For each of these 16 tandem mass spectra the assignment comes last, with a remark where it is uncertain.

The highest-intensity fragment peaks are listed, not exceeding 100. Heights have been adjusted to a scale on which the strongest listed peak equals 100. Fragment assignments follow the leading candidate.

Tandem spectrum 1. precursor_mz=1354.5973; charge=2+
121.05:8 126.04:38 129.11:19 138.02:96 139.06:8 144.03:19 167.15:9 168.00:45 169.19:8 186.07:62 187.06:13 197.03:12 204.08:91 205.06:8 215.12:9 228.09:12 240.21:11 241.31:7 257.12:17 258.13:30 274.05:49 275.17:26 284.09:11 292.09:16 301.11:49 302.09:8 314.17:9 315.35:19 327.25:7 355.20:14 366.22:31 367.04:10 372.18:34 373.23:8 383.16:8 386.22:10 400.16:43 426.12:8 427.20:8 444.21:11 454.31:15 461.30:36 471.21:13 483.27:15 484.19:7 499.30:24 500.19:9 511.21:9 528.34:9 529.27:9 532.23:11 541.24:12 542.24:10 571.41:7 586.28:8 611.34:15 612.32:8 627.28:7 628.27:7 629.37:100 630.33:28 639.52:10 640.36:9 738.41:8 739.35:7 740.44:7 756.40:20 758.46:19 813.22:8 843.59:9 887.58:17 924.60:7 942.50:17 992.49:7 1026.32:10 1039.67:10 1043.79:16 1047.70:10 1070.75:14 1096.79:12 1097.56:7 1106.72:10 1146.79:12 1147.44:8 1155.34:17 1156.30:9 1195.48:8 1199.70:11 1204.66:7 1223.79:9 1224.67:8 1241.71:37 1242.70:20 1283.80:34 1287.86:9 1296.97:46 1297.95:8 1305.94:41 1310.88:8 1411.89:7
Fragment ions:
mz,ion
129.11,y1-H2O
186.07,b2
257.12,y2-H2O
275.17,y2
284.09,b3-NH3
301.11,b3
372.18,a4
383.16,b4-NH3
386.22,y3-H2O
400.16,b4
444.21,y4-NH3
461.30,y4
471.21,a5
499.30,b5
500.19,b5 isotope
532.23,y5
611.34,y6-H2O
627.28,b6
629.37,y6
630.33,y6 isotope
738.41,b7-H2O
740.44,y7-H2O
756.40,b7
758.46,y7
887.58,y8
924.60,b8-H2O
942.50,b8
992.49,y17-H3PO4++
1199.70,b10
1204.66,y20++
1241.71,y11
1242.70,y11 isotope
1305.94,precursor-H3PO4++
1411.89,y13-H3PO4
Likeliest peptide: GQDVVQEWQETS(ph)PTREEPAGEQK, 95% or GQDVVQEWQET(ph)SPTREEPAGEQK, 5%

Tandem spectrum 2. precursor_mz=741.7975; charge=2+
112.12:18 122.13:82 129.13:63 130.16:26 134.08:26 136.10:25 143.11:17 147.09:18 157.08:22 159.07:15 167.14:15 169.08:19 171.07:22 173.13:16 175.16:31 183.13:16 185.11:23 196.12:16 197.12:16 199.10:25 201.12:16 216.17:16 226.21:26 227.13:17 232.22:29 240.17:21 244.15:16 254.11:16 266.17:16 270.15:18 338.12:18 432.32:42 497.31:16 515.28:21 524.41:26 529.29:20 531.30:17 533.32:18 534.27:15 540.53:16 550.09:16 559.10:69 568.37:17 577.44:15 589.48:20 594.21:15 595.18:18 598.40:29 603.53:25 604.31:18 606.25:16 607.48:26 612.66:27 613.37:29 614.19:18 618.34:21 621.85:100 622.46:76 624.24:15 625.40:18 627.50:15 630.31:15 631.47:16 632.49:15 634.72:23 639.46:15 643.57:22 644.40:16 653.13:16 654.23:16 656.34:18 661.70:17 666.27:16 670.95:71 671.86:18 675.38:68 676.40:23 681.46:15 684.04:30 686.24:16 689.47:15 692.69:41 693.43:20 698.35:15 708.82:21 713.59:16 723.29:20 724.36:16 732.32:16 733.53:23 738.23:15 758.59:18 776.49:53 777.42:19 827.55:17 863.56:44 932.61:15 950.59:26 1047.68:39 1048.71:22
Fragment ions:
mz,ion
171.07,b2-H3PO4
175.16,y1
232.22,y2
338.12,b3-H3PO4
432.32,y4
531.30,y5
533.32,b4
559.10,y12-H3PO4++
618.34,y6
675.38,y7
676.40,y7 isotope
692.69,precursor-H3PO4++
776.49,y8
777.42,y8 isotope
863.56,y9
950.59,y10
1047.68,y11
1048.71,y11 isotope
Likeliest peptide: TS(ph)S(ph)PSSTGSVSLGR, 55% or T(ph)SS(ph)PSSTGSVSLGR, 40%

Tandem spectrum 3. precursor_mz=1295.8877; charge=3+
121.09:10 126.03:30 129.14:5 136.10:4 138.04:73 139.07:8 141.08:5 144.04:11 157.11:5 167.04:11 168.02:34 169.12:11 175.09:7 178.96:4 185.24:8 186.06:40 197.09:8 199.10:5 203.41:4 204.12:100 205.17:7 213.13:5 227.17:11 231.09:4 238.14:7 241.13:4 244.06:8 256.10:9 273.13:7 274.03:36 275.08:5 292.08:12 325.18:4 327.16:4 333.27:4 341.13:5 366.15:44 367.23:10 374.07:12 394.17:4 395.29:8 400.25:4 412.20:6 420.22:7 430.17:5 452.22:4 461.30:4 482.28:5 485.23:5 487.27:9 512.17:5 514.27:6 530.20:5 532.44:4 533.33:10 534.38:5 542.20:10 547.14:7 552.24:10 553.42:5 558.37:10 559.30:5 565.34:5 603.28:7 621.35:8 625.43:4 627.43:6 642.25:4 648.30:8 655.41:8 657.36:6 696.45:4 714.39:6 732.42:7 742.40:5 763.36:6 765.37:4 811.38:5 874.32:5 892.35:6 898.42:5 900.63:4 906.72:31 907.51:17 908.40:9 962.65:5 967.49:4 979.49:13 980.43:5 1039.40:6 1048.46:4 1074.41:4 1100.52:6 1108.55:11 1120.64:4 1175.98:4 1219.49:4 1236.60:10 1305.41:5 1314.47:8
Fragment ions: none made
Likeliest peptide: not identified

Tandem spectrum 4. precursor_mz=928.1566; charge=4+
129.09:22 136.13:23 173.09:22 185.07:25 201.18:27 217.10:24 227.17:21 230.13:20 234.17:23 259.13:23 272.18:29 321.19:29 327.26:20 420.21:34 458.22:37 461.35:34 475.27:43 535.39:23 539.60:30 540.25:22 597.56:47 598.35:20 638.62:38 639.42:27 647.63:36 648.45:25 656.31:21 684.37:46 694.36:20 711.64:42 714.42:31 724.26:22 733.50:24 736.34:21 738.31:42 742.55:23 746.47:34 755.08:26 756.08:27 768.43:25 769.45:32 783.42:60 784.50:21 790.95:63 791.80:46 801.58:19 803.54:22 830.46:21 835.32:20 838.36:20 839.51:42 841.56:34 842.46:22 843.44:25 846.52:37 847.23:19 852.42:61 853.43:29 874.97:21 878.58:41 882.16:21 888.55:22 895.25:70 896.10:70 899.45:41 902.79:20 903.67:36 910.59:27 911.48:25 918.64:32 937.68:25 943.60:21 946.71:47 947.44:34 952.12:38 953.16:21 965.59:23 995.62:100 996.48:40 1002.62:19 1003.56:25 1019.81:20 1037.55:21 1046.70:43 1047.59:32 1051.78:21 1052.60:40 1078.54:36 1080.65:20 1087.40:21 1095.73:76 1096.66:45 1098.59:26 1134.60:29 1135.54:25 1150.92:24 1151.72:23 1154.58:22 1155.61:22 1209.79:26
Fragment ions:
mz,ion
129.09,y1-H2O
217.10,y2-NH3
234.17,y2
272.18,b2
321.19,y3
420.21,y4
458.22,b3
475.27,b8-H3PO4++
535.39,y5
597.56,y16+++ or b10-H3PO4++
684.37,b5
783.42,b6
784.50,b6 isotope
895.25,y16++
903.67,precursor-H3PO4++++
952.12,y17++
965.59,y9
995.62,y18++
1078.54,b9-H3PO4
1095.73,y20++
Likeliest peptide: DRWPEVS(ph)PEDTQSLSLSEES(ph)PSKETSLDVSSK, 80% or DRWPEVSPEDT(ph)QSLSLSEES(ph)PSKETSLDVSSK, 5% or DRWPEVS(ph)PEDTQSLSLSEESPS(ph)KETSLDVSSK, 5%

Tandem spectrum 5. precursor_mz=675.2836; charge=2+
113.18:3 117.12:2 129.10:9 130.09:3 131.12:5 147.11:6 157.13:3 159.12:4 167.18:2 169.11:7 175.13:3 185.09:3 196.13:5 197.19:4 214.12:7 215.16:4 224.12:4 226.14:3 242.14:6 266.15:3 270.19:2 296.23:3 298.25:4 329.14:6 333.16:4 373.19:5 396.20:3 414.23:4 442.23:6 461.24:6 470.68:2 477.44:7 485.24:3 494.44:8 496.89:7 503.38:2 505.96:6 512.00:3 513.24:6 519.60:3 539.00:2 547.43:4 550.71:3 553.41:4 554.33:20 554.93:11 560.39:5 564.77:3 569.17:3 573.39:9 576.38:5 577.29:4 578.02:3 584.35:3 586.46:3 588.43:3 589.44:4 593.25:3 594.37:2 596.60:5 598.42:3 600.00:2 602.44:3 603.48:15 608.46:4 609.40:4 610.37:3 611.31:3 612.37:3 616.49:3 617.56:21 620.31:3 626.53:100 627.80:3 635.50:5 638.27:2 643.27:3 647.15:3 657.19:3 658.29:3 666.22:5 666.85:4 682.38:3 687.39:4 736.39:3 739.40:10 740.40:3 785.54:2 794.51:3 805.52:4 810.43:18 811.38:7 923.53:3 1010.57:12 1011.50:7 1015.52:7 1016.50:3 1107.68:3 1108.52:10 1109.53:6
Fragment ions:
mz,ion
117.12,a2
129.10,y1-H2O
147.11,y1
242.14,b3-H2O
329.14,b4-H3PO4
333.16,y3
442.23,b5-H3PO4
461.24,y4
513.24,b6-H3PO4
554.33,y10-H3PO4++
576.38,y5
593.25,b6-H2O
603.48,y10++
626.53,precursor-H3PO4++
739.40,y6
740.40,y6 isotope
810.43,y7
811.38,y7 isotope
923.53,y8
1107.68,y10-H3PO4
Likeliest peptide: GSDS(ph)IAYDKGEK, 50% or GS(ph)DSIAYDKGEK, 45%

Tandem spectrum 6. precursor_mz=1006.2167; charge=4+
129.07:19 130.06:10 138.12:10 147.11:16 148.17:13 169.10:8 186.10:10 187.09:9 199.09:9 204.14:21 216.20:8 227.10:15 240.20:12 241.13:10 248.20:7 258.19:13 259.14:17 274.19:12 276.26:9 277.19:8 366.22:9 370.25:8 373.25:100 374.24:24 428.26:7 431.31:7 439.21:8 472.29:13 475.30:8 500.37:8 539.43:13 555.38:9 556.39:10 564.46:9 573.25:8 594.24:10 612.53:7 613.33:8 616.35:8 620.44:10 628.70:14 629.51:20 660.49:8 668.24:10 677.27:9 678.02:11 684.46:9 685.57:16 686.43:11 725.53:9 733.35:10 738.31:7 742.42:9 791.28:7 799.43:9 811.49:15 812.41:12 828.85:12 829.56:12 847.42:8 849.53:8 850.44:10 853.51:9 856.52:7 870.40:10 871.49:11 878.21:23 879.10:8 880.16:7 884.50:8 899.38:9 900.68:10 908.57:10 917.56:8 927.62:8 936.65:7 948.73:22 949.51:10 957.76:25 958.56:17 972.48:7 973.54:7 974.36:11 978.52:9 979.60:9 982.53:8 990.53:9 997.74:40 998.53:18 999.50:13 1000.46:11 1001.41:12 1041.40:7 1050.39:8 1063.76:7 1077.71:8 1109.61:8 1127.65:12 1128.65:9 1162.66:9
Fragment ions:
mz,ion
129.07,b2++ or y1-H2O
147.11,y1
240.20,b2-NH3
258.19,y2-H2O
259.14,y2-NH3
276.26,y2
373.25,y3
374.24,y3 isotope
472.29,y4
500.37,b9++
555.38,b5
564.46,b10++
684.46,b6
685.57,b12++
799.43,b7
811.49,y7
847.42,y15-H3PO4++
870.40,b8
900.68,b16++
978.52,y8
979.60,b18++
982.53,b9-NH3
1109.61,y10-H3PO4
1127.65,b10
1128.65,b10 isotope
Likeliest peptide: KQQGLEDAEQELLSDDASSVSQIQSQTQS(ph)PQNVPEK, 95%

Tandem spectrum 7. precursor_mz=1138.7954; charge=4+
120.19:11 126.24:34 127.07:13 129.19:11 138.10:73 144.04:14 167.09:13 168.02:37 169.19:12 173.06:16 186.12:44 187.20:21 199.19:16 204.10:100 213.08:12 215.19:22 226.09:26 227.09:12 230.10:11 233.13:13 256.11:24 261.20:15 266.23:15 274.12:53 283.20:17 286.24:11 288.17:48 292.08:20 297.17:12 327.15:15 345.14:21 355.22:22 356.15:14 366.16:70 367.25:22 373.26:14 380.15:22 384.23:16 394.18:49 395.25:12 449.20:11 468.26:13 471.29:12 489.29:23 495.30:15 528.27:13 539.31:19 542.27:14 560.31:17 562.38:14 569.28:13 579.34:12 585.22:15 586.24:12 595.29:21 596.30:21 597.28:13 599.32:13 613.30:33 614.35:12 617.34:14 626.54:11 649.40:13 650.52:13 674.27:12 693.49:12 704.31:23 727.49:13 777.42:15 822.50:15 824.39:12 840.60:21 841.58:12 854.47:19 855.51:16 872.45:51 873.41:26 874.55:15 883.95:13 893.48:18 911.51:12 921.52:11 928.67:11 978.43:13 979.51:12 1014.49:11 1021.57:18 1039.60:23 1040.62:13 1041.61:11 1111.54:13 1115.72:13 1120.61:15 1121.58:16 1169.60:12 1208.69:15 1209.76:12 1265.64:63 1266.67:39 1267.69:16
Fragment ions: none made
Likeliest peptide: none found

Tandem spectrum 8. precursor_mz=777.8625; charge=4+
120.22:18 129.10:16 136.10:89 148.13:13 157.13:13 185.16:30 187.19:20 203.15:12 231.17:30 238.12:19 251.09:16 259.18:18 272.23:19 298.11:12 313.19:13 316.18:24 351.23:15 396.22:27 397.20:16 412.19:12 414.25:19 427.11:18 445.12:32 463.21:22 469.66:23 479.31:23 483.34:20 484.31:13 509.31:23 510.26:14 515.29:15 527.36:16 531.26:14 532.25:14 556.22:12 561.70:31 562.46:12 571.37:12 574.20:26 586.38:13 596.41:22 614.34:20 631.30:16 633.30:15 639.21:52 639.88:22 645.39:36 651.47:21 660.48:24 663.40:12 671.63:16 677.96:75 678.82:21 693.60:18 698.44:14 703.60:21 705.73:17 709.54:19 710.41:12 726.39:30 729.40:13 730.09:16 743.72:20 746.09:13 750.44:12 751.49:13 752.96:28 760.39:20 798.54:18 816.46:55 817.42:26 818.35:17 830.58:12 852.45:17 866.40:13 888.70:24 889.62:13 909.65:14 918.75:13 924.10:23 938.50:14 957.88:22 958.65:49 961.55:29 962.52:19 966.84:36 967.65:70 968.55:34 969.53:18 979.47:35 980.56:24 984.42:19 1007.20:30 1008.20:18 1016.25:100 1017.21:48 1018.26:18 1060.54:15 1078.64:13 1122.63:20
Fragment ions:
mz,ion
120.22,imm(F)
136.10,imm(Y)
203.15,a2
231.17,b2
351.23,y3
479.31,y4
531.26,b5
645.39,y18+++ or y19-H3PO4+++
677.96,y19+++
816.46,b8
817.42,b8 isotope
852.45,y7
888.70,y16++
924.10,y17++
967.65,y18++
979.47,b9
980.56,b9 isotope
1016.25,y19++
1060.54,b10-H2O
1078.64,b10
Likeliest peptide: TEATQGLDYVPSAGTIS(ph)PTSSLEEDKGFK, 30% or TEATQGLDYVPSAGTISPTS(ph)SLEEDKGFK, 30% or TEATQGLDYVPSAGTISPT(ph)SSLEEDKGFK, 20% or TEATQGLDYVPSAGTISPTSS(ph)LEEDKGFK, 20%

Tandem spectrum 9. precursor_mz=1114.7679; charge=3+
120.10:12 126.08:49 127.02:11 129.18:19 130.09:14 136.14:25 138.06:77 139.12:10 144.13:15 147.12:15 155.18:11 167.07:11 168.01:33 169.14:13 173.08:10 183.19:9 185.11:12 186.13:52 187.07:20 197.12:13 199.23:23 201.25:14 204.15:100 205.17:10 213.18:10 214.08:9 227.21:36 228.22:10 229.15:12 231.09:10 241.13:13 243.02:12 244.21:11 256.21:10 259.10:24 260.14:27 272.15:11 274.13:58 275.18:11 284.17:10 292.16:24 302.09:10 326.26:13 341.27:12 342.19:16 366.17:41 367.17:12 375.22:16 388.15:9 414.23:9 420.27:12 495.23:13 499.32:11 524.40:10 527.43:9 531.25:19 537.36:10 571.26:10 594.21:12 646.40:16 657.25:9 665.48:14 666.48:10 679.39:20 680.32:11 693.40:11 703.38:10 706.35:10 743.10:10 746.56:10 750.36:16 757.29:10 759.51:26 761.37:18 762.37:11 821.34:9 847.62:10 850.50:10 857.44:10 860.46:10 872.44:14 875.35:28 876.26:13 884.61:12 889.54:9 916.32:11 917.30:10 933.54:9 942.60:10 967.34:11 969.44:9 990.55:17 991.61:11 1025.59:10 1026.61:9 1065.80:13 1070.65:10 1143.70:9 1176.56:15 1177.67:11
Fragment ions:
mz,ion
136.14,imm(Y)
147.12,y1
199.23,a2
227.21,b2
260.14,y2
326.26,b3
375.22,y3
531.25,y5
646.40,y6
759.51,y14++
761.37,y7
762.37,y7 isotope
889.54,y8
933.54,b8
990.55,y9
991.61,y9 isotope
1176.56,y11
1177.67,y11 isotope
Likeliest peptide: LLVEEEGYEADS(ph)ES(ph)NPEDGETQDDGVDLK, 95%

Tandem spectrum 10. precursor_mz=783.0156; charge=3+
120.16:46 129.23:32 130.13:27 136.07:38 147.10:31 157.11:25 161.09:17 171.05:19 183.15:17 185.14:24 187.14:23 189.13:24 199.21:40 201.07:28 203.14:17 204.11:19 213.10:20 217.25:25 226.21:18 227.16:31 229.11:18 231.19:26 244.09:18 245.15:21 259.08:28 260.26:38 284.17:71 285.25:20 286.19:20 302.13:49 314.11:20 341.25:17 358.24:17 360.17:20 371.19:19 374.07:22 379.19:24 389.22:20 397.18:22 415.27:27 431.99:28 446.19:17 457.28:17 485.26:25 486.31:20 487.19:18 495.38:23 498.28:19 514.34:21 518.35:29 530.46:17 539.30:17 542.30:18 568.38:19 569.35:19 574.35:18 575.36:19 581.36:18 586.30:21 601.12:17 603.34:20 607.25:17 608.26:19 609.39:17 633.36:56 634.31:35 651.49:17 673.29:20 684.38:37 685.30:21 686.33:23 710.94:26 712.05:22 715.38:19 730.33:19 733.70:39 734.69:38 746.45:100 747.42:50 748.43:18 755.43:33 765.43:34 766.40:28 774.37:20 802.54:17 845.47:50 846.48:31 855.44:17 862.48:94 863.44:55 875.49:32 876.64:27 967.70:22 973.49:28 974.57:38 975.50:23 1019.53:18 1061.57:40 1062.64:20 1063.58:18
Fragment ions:
mz,ion
129.23,y1-H2O
147.10,y1
161.09,a2
189.13,b2
260.26,y2
284.17,b3-H2O
302.13,b3
389.22,y3
415.27,b4
498.28,b5-H2O
518.35,y4
633.36,y5
746.45,y6
747.42,y6 isotope
774.37,b7
845.47,y7
846.48,y7 isotope
974.57,y8
975.50,y8 isotope
1061.57,y9
1062.64,y9 isotope
Likeliest peptide: TSLITEEEDS(ph)TSEVLDEELK, 55% or TSLIT(ph)EEEDSTSEVLDEELK, 20% or TSLITEEEDST(ph)SEVLDEELK, 15%

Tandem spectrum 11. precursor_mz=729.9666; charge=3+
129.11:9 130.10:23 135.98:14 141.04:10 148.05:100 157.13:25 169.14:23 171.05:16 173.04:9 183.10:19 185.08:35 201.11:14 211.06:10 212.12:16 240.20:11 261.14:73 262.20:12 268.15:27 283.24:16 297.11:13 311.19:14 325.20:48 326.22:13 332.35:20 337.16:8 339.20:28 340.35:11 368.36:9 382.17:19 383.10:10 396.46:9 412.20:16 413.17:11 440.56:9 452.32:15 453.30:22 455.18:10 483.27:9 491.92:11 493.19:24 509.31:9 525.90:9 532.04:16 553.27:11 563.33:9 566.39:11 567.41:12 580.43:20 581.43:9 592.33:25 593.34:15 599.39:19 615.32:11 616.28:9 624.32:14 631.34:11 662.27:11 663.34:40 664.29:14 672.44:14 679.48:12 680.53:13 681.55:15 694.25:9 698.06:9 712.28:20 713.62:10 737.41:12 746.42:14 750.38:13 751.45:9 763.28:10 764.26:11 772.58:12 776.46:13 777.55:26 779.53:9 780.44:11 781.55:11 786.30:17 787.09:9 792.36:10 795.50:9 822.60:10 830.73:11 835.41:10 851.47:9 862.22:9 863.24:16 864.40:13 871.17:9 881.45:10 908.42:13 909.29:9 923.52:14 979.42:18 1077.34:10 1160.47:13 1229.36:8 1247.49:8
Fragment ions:
mz,ion
130.10,y1-H2O
148.05,y1
173.04,a2
183.10,b2-H2O
201.11,b2
261.14,y2
311.19,b4-H2O
332.35,y3
599.39,y6
615.32,b7
746.42,b16-H3PO4++
764.26,b8-H2O
923.52,y9
1077.34,b11
Likeliest peptide: EAAGGNDS(ph)S(ph)GATSPINPAVALE, 80% or EAAGGNDS(ph)SGATS(ph)PINPAVALE, 10%

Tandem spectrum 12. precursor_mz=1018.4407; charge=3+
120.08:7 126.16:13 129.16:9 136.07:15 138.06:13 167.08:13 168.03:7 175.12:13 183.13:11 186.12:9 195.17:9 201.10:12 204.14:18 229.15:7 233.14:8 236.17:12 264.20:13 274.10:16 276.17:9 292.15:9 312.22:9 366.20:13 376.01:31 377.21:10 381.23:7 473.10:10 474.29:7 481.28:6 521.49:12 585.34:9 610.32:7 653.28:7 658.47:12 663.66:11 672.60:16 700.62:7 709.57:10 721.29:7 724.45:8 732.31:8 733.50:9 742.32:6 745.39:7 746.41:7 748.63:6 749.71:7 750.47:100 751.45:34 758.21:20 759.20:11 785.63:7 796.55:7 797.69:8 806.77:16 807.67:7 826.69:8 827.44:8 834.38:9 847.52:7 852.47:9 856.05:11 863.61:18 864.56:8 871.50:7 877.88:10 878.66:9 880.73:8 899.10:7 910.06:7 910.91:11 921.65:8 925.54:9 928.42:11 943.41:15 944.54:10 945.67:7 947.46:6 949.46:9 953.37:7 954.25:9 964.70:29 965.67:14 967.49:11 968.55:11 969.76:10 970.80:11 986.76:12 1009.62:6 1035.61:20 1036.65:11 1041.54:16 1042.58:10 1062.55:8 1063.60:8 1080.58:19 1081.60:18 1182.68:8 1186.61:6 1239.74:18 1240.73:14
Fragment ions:
mz,ion
129.16,y1-H2O
201.10,a2
229.15,b2
366.20,b3
376.01,y6++
381.23,y3
481.28,b4
521.49,y9++
610.32,b5
709.57,y13-H3PO4++
732.31,y6-H2O
750.47,y6
751.45,y6 isotope
758.21,y14-H3PO4++ or y13++
806.77,y14++ or y15-H3PO4++
834.38,b7-H2O
847.52,y7
852.47,b7
949.46,b8-H2O
967.49,b8
1041.54,y9
1042.58,y9 isotope
1062.55,b9-H2O
1080.58,b9
Likeliest peptide: EVHDELEDLPS(ph)PPPPLS(ph)PPPTTS(ph)PHK, 80% or EVHDELEDLPS(ph)PPPPLS(ph)PPPTT(ph)SPHK, 10%

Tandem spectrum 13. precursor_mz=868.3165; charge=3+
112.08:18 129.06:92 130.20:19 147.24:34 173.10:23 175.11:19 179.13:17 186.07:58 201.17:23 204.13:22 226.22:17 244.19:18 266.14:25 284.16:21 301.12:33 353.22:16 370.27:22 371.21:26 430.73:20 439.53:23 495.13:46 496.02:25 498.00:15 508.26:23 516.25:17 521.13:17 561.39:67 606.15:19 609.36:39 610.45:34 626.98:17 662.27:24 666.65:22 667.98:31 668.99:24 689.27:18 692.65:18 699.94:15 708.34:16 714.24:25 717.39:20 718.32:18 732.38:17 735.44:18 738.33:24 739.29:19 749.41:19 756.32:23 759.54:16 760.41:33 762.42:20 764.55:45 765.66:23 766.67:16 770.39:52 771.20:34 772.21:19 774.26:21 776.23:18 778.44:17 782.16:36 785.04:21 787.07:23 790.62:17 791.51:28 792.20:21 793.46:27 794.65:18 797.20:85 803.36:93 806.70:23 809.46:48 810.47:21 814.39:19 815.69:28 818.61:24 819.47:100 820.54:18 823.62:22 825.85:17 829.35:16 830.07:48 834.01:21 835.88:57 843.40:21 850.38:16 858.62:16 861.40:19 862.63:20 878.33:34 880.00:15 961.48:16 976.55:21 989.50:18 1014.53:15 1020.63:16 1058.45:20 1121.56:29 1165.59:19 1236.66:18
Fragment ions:
mz,ion
129.06,y1-H2O
147.24,y1
284.16,y2
301.12,b3
353.22,y3-H2O
370.27,b4-H3PO4
371.21,y3
508.26,y4
561.39,y10-H3PO4++
609.36,y5
662.27,b6-H3PO4
667.98,y11++
738.33,y6
760.41,b6
809.46,y7
810.47,y7 isotope
814.39,b13++
835.88,precursor-H3PO4+++
861.40,b7
862.63,precursor-H2O+++
878.33,y8-H3PO4
976.55,y8
1058.45,b9-H3PO4
1121.56,y10-H3PO4
Likeliest peptide: GKDS(ph)YETS(ph)QLDDQS(ph)AETHSHK, 65% or GKDS(ph)YET(ph)SQLDDQS(ph)AETHSHK, 25%

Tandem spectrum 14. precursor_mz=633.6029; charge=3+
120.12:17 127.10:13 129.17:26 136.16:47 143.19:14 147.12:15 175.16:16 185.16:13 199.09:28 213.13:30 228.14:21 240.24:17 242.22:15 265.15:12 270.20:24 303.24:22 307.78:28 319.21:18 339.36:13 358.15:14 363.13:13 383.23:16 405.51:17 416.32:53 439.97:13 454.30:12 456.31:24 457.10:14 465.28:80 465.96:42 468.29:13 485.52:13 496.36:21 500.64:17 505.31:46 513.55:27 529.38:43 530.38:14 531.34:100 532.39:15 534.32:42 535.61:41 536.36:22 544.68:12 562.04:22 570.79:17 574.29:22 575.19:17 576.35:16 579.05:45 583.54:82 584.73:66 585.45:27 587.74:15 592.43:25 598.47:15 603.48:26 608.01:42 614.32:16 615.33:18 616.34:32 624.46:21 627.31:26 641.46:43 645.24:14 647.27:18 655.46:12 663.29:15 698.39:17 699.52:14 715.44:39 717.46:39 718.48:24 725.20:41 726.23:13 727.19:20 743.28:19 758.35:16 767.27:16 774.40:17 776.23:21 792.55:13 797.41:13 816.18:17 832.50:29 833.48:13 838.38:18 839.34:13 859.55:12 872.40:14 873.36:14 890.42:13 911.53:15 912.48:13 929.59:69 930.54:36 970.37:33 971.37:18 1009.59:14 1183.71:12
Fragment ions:
mz,ion
129.17,y1-H2O
147.12,y1
319.21,y3
465.28,y9++
529.38,y5
530.38,y5 isotope
534.32,b9++
579.05,y11++
616.34,y6
645.24,b6-H3PO4
717.46,y7
718.48,y7 isotope
725.20,b6-H2O or b13-H2O++
743.28,b6
758.35,b7-H3PO4
792.55,b15-H3PO4++
832.50,y8
833.48,y8 isotope
872.40,b8-H3PO4
929.59,y9
930.54,y9 isotope
970.37,b8
971.37,b8 isotope
Likeliest peptide: S(ph)HSS(ph)PSLNPDTSPITAK, 65% or S(ph)HS(ph)SPSLNPDTSPITAK, 20% or SHS(ph)S(ph)PSLNPDTSPITAK, 10%

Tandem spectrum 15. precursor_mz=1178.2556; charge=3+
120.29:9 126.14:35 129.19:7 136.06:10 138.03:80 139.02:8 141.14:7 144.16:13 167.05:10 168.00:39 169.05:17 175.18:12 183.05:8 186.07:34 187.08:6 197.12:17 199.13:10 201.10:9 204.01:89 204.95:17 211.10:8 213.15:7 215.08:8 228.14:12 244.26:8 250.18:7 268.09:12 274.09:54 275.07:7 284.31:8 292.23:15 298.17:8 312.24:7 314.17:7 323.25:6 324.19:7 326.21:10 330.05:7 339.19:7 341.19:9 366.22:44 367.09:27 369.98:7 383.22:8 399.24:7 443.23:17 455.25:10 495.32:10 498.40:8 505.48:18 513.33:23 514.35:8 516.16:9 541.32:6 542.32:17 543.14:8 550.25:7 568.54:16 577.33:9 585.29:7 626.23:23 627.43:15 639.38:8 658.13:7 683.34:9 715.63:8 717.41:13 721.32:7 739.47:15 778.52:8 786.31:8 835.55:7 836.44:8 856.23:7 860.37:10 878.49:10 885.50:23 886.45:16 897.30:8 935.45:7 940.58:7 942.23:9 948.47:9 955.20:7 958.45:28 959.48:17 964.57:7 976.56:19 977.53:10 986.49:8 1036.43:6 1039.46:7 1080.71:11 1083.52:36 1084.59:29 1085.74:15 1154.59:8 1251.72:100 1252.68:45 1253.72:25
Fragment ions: none made
Likeliest peptide: no confident match

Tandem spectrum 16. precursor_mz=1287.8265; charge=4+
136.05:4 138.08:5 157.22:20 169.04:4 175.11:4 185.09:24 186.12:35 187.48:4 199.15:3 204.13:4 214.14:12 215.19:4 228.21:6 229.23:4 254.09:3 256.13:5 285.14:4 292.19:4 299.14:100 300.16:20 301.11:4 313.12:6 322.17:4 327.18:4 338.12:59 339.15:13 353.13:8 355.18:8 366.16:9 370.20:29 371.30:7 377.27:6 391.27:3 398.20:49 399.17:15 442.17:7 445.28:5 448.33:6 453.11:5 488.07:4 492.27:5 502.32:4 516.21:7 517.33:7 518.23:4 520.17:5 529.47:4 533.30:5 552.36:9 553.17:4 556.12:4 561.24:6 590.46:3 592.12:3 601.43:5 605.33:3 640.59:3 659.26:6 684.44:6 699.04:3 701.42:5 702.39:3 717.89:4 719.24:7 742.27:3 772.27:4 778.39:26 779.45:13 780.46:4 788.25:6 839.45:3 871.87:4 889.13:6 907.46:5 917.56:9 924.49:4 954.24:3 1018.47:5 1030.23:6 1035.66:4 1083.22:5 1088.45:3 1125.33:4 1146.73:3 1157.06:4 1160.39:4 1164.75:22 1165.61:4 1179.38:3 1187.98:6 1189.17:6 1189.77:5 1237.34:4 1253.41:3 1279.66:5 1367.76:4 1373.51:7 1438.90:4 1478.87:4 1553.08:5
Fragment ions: none made
Likeliest peptide: unknown

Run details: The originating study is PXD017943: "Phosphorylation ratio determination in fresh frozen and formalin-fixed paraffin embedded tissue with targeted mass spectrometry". Sample organism: Homo sapiens. Run on Orbitrap Fusion Lumos. Fragment tolerance: 0.5 m/z.